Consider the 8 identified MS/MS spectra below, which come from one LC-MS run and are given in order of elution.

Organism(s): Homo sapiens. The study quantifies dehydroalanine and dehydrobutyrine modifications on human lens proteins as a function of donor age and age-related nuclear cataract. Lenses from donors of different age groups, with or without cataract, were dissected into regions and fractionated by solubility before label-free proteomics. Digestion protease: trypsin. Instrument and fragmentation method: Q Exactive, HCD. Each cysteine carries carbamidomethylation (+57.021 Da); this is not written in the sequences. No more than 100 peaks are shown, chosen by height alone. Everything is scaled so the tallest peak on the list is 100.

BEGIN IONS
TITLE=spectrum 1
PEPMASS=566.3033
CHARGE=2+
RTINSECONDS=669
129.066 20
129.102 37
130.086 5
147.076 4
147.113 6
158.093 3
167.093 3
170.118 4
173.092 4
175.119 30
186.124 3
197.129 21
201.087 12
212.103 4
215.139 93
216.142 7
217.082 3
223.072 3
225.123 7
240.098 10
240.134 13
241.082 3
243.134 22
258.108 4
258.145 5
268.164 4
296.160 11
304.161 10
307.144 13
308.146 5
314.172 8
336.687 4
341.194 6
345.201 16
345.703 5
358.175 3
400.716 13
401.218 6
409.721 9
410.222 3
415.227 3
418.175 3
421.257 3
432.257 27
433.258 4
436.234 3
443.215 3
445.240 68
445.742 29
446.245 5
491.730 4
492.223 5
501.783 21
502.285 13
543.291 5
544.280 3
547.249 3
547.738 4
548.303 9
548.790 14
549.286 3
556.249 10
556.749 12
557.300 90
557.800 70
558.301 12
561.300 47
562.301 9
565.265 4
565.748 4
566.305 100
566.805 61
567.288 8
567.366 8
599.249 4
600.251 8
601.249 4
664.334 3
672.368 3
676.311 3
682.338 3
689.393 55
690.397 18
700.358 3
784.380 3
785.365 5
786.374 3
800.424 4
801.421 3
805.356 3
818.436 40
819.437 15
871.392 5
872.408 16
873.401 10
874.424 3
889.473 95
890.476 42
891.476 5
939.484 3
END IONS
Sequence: EIAEKEKER, probability 0.99
Modifications: none | Theoretical neutral mass: 1130.5932 Da | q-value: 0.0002 | Measured neutral mass: 1130.592 Da
Assignments:
158.093  y1-17
173.092  AE-28 internal
175.119  y1
201.087  AE internal
215.139  a2
216.142  a2 13C
225.123  b2-18
240.134  EK-18 internal
243.134  b2
258.145  EK internal
296.160  b3-18
304.161  y2
314.172  b3
336.687  y5-17^2
345.201  y5^2
345.703  y5^2 13C
400.716  y6-18^2
401.218  y6-18^2 13C
409.721  y6^2
410.222  y6^2 13C
415.227  y3-17
432.257  y3
433.258  y3 13C
436.234  y7-18^2
443.215  b4
445.240  y7^2
445.742  y7^2 13C
446.245  y7^2 13C2
501.783  y8^2
502.285  y8^2 13C
543.291  y4-18
557.300  prec-18^2
557.800  prec-18^2 13C
558.301  prec-18^2 13C2
561.300  y4
562.301  y4 13C
566.305  prec^2
566.805  prec^2 13C
672.368  y5-17
682.338  b6-18
689.393  y5
690.397  y5 13C
700.358  b6
800.424  y6-18
801.421  y6-18 13C
818.436  y6
819.437  y6 13C
889.473  y7
890.476  y7 13C
891.476  y7 13C2
939.484  b8-18

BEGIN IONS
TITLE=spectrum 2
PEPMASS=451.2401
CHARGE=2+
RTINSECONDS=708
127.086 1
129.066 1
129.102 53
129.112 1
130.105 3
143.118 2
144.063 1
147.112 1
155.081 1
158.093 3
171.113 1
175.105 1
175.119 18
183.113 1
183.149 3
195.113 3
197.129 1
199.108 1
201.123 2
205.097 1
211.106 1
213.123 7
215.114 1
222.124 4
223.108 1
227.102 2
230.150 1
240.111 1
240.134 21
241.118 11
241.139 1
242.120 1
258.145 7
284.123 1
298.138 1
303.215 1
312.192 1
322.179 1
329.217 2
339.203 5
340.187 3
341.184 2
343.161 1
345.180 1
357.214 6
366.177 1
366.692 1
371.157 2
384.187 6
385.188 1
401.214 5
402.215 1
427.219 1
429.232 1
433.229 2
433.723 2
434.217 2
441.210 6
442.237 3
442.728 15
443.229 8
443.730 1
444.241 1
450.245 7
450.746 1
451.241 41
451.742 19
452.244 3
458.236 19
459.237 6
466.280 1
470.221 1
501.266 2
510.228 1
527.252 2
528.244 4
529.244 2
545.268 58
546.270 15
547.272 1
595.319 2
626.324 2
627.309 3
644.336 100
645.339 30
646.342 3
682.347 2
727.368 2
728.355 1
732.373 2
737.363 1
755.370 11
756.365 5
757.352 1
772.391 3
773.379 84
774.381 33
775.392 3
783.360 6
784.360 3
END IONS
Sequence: KEDPGSLR, probability 0.99
Modifications: none | Theoretical neutral mass: 900.4665 Da | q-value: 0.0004 | Measured neutral mass: 900.466 Da
Assignments:
127.086  PG-28 internal
129.112  Imm-R
155.081  PG internal
158.093  y1-17
175.119  y1
183.113  SL-18 internal
201.123  SL internal
227.102  b4-17^2
230.150  a2
240.134  b2-18
241.118  b2-17
241.139  b2-18 13C
242.120  b2-17 13C
258.145  b2
345.180  a3
442.237  prec-18^2
442.728  prec-17^2
443.229  prec-17^2 13C
443.730  prec-17^2 13C2
451.241  prec^2
451.742  prec^2 13C
452.244  prec^2 13C2
470.221  b4
527.252  b5
626.324  y6-18
627.309  y6-17
644.336  y6
645.339  y6 13C
646.342  y6 13C2
727.368  b7
755.370  y7-18
773.379  y7
774.381  y7 13C
Looks chimeric with: KQVSGPER, 2+, precursor 450.75. Ions: y3 401.214, y4 458.236, y5 545.268, y7 772.391

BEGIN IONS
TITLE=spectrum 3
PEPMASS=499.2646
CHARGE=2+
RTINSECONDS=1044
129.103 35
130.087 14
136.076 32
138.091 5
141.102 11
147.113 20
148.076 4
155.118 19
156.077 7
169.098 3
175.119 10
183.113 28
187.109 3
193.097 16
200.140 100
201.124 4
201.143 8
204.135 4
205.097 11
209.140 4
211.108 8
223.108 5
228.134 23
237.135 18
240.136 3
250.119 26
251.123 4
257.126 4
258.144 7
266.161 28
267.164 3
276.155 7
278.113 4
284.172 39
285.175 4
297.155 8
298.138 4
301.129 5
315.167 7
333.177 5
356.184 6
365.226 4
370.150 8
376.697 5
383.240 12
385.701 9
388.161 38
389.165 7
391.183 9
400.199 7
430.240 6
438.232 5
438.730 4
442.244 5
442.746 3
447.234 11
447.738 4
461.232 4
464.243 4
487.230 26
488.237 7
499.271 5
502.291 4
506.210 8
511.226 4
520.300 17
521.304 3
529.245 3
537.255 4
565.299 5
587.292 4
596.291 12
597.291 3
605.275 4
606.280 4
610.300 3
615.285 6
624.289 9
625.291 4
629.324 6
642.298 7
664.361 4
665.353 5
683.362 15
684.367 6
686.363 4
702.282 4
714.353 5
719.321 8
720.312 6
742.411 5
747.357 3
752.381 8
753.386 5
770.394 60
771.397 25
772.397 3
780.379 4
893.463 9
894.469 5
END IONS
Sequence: NLSYHVHK, probability 0.99
Modifications: none | Theoretical neutral mass: 996.5141 Da | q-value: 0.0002 | Measured neutral mass: 996.515 Da
Assignments:
129.103  y1-18
130.087  y1-17
136.076  Imm-Y
147.113  y1
183.113  LS-18 internal
200.140  a2
201.124  LS internal
201.143  a2 13C
209.140  HV-28 internal
211.108  b2-17
228.134  b2
237.135  HV internal
266.161  y2-18
267.164  y2-18 13C
284.172  y2
285.175  y2 13C
297.155  b3-18
298.138  b3-17
301.129  YH internal
315.167  b3
370.150  SYH-18 internal
376.697  y6-18^2
383.240  y3
385.701  y6^2
388.161  SYH internal
389.165  SYH internal 13C
400.199  YHV internal
442.244  y7^2
442.746  y7^2 13C
487.230  SYHV internal
488.237  SYHV internal 13C
502.291  y4-18
520.300  y4
521.304  y4 13C
537.255  YHVH internal
587.292  a5
615.285  b5
683.362  y5
684.367  y5 13C
686.363  a6
714.353  b6
752.381  y6-18
753.386  y6-18 13C
770.394  y6
771.397  y6 13C
772.397  y6 13C2

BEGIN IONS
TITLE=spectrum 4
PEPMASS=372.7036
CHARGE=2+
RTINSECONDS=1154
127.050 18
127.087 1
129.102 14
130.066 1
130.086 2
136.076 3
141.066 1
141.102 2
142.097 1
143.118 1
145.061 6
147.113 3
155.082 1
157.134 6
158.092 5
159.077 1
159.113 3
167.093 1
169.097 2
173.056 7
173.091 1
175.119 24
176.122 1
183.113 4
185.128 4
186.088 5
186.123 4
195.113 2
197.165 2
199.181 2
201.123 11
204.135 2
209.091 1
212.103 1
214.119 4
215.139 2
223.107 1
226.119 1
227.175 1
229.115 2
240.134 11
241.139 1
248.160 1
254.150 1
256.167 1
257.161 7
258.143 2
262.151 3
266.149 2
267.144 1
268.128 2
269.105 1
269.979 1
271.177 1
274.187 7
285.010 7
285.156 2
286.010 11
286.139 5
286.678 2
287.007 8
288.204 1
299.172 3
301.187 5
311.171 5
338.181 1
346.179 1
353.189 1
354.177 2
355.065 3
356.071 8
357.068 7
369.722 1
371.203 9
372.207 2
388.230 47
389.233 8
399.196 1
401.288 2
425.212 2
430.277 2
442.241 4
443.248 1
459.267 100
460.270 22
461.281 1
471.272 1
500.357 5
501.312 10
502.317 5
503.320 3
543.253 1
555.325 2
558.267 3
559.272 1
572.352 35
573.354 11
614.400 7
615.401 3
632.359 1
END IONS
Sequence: GDLANVR, probability 0.99
Modifications: none | Theoretical neutral mass: 743.3926 Da | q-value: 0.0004 | Measured neutral mass: 743.393 Da
Assignments:
145.061  a2
157.134  LA-28 internal
158.092  y1-17
173.056  b2
175.119  y1
176.122  y1 13C
185.128  LA internal
186.088  AN internal
186.123  NV-28 internal
214.119  NV internal
257.161  y2-17
258.143  a3
268.128  b3-18
274.187  y2
285.156  ANV internal
286.139  b3
286.678  y5^2
299.172  LAN internal
388.230  y3
389.233  y3 13C
442.241  y4-17
443.248  y4-17 13C
459.267  y4
460.270  y4 13C
555.325  y5-17
572.352  y5
573.354  y5 13C

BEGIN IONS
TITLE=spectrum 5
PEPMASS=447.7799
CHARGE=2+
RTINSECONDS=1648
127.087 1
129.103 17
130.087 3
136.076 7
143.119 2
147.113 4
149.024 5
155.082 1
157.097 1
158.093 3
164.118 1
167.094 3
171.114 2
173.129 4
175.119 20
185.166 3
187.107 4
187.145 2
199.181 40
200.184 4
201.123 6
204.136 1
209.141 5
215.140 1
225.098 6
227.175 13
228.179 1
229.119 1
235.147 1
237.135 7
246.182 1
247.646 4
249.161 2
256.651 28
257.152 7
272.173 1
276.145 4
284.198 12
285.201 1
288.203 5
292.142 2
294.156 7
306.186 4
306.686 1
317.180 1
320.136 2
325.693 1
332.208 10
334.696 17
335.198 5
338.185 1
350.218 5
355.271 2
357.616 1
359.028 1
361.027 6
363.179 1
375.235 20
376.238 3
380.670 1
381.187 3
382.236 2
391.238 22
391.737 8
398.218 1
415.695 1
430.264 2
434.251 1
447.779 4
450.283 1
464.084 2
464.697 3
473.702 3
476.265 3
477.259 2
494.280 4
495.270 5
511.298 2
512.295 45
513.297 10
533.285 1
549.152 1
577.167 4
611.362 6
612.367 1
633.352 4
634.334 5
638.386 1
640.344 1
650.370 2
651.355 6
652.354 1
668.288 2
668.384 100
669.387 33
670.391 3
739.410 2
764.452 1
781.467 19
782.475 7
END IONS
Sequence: LLGVHSLR, probability 0.99
Modifications: none | Theoretical neutral mass: 893.5447 Da | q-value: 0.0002 | Measured neutral mass: 893.545 Da
Assignments:
129.103  GV-28 internal
143.119  LG-28 internal
157.097  GV internal
158.093  y1-17
171.114  LG internal
173.129  SL-28 internal
175.119  y1
199.181  a2
200.184  a2 13C
201.123  SL internal
209.141  VH-28 internal
225.098  HS internal
227.175  b2
228.179  b2 13C
237.135  VH internal
247.646  y4-18^2
256.651  y4^2
257.152  y4^2 13C
284.198  b3
285.201  b3 13C
288.203  y2
294.156  GVH internal
306.186  y5^2
306.686  y5^2 13C
325.693  y6-18^2
334.696  y6^2
335.198  y6^2 13C
338.185  HSL internal
375.235  y3
376.238  y3 13C
381.187  GVHS internal
382.236  y7-18^2
391.238  y7^2
391.737  y7^2 13C
447.779  prec^2
494.280  y4-18
495.270  y4-17
512.295  y4
513.297  y4 13C
611.362  y5
612.367  y5 13C
650.370  y6-18
651.355  y6-17
652.354  y6-17 13C
668.384  y6
669.387  y6 13C
670.391  y6 13C2
781.467  y7
782.475  y7 13C

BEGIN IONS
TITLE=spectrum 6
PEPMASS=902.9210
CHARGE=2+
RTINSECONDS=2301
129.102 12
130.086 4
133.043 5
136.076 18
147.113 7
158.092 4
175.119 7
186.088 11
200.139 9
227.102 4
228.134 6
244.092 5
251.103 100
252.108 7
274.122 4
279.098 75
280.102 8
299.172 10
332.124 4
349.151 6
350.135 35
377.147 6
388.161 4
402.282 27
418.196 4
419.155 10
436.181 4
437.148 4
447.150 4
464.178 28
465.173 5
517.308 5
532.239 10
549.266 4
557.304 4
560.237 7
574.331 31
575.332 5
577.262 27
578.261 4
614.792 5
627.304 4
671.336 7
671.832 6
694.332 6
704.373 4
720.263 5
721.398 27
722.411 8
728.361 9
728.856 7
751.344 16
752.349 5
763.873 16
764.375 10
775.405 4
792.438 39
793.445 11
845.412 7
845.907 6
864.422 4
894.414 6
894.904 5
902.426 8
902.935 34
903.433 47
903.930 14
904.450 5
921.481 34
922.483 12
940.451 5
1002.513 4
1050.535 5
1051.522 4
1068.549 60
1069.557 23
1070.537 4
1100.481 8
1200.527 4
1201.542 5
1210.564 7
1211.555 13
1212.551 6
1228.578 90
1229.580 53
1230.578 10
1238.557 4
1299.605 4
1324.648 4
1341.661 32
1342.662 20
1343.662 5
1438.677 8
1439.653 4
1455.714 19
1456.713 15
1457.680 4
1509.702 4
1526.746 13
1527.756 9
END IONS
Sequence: DYANLCFEAFGDRVK, probability 0.99
Modifications: only the fixed ones | Theoretical neutral mass: 1803.8250 Da | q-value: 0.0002 | Measured neutral mass: 1803.827 Da
Assignments:
129.102  y1-18
130.086  y1-17
133.043  Imm-C(cam)
136.076  Imm-Y
147.113  y1
158.092  AN-28 internal
186.088  AN internal
200.139  NL-28 internal
228.134  NL internal
251.103  a2
252.108  a2 13C
274.122  LC internal
279.098  b2
280.102  b2 13C
299.172  ANL internal
332.124  b3-18
349.151  YAN internal
350.135  b3
402.282  y3
436.181  a4
437.148  CFE internal
447.150  b4-17
464.178  b4
517.308  y4
549.266  a5
557.304  y5-17
560.237  b5-17
574.331  y5
575.332  y5 13C
577.262  b5
578.261  b5 13C
614.792  y10^2
671.336  y11^2
671.832  y11^2 13C
704.373  y6-17
720.263  b6-17
721.398  y6
728.361  y12^2
763.873  y13^2
764.375  y13^2 13C
775.405  y7-17
792.438  y7
793.445  y7 13C
845.412  y14^2
845.907  y14^2 13C
894.414  prec-17^2
921.481  y8
922.483  y8 13C
1050.535  y9-18
1051.522  y9-17
1068.549  y9
1069.557  y9 13C
1210.564  y10-18
1211.555  y10-17
1212.551  y10-17 13C
1228.578  y10
1229.580  y10 13C
1230.578  y10 13C2
1324.648  y11-17
1341.661  y11
1342.662  y11 13C
1343.662  y11 13C2
1438.677  y12-17
1455.714  y12
1456.713  y12 13C
1509.702  y13-17
1526.746  y13
1527.756  y13 13C

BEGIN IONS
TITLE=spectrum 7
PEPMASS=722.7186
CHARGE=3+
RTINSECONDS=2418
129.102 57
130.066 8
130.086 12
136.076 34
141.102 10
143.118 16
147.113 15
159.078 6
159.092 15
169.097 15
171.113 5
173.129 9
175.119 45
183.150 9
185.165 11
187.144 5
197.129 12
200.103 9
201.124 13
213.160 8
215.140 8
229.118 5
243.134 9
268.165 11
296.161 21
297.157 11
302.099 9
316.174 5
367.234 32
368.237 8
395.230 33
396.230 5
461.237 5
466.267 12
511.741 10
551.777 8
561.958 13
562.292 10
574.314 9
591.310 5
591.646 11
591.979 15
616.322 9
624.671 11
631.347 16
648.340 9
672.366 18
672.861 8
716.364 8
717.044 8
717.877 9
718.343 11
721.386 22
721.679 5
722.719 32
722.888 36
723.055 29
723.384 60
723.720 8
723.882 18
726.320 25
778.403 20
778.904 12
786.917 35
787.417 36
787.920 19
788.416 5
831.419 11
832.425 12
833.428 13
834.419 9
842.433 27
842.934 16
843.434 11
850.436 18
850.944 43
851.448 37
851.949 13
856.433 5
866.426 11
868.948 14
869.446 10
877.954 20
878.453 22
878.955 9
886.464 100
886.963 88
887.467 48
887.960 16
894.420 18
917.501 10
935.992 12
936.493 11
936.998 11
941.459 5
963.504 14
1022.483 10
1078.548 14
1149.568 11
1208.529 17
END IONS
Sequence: [-17.0265]-QLAVAQQTLKNELDRYHR, probability 0.99
Modifications: cyclisation to pyroglutamate on the N-terminus | Theoretical neutral mass: 2165.1341 Da | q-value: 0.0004 | Measured neutral mass: 2165.134 Da
Assignments:
136.076  Imm-Y
143.118  AV-28 internal
171.113  AV internal
175.119  y1
187.144  TL-28 internal
197.129  a2
200.103  AQ internal
201.124  LD-28 internal
215.140  TL internal
229.118  LD internal
243.134  EL internal
268.165  a3
296.161  b3
316.174  y4^2
367.234  a4
368.237  a4 13C
395.230  b4
396.230  b4 13C
466.267  b5
551.777  y8^2
631.347  y4
672.366  y10^2
717.044  prec-17^3
722.719  prec^3
723.055  prec^3 13C
723.384  prec^3 13C2
723.720  prec^3 13C3
778.403  y12-17^2
778.904  y12-17^2 13C
786.917  y12^2
787.417  y12^2 13C
787.920  y12^2 13C2
788.416  y12^2 13C3
842.433  y6-17
843.434  y6-17 13C
850.944  y13^2
851.448  y13^2 13C
851.949  y13^2 13C2
877.954  y14-17^2
878.453  y14-17^2 13C
878.955  y14-17^2 13C2
886.464  y14^2
886.963  y14^2 13C
887.467  y14^2 13C2
887.960  y14^2 13C3
935.992  y15^2
936.493  y15^2 13C
936.998  y15^2 13C2

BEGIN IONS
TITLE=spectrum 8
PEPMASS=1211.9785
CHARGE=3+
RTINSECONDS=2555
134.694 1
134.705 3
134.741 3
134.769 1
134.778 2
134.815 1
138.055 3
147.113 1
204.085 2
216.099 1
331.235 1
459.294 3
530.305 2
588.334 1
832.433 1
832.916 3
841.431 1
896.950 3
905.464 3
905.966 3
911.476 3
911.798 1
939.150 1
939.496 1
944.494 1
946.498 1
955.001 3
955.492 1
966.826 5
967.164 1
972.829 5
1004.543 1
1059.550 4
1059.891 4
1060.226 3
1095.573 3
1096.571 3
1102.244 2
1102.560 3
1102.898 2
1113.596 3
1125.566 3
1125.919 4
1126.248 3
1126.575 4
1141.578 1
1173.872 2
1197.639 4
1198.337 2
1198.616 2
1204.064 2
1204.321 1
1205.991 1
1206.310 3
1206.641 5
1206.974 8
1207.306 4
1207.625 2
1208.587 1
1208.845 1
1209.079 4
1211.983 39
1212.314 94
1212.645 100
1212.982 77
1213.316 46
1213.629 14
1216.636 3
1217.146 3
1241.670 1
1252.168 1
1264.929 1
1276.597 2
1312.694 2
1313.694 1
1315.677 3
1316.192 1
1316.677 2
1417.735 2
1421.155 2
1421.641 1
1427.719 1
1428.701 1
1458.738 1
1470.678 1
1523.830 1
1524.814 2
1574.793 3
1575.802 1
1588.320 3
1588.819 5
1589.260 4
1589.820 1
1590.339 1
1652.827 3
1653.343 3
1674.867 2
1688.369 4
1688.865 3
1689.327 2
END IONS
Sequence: SQLEEGREVLSHLQAQRVELQAQTTTLEQAIK, probability 0.90
Modifications: none | Theoretical neutral mass: 3632.9122 Da | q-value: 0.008 | Measured neutral mass: 3632.914 Da
Assignments:
147.113  y1
216.099  b2
331.235  y3
459.294  y4
588.334  y5
1095.573  b19^2
1113.596  a10
1141.578  b10
1205.991  prec-18^3
1206.310  prec-17^3
1206.641  prec-17^3 13C
1206.974  prec-17^3 13C2
1207.306  prec-17^3 13C3
1207.625  b21-17^2
1211.983  prec^3
1212.314  prec^3 13C
1212.645  prec^3 13C2
1212.982  prec^3 13C3
1315.677  b23^2
1458.738  b26-17^2
1523.830  b27^2
1588.320  b28^2
1588.819  b28^2 13C